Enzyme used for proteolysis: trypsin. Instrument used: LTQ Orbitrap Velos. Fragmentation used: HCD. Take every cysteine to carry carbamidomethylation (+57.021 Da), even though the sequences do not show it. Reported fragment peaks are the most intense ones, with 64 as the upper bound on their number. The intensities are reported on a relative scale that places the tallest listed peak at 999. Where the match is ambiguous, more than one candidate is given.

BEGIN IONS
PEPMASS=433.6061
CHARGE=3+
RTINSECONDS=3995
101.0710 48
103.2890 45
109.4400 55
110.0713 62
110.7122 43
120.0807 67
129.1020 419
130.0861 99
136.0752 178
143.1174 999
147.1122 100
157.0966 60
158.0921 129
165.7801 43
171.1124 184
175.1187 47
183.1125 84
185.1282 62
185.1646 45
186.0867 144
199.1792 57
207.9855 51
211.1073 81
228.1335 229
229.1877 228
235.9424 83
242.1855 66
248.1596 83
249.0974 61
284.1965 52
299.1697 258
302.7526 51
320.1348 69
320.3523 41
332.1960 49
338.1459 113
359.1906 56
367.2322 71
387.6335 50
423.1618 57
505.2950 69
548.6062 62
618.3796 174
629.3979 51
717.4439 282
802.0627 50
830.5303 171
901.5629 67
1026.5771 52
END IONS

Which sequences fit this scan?
GLLNAIVIKETK (very strong)

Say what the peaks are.
a(2) 143.12; y(1)-H2O 129.10; y(6) 717.44; int. LNA 299.17; int. LN 228.13; b(2) 171.11; y(5) 618.38; y(7) 830.53; int. NA 186.09; int. NA-CO 158.09; y(1) 147.11; y(1)-NH3 130.09; y(2) 248.16; y(4) 505.30; y(8) 901.56; int. IK 242.19; int. AI 185.13; y(3)-H2O 359.19; b(3) 284.20

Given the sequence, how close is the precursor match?
Theory gives m/z 433.6063; the error is then -0.4 ppm.

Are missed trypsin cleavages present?
The chain stayed uncut after K9, which makes 1.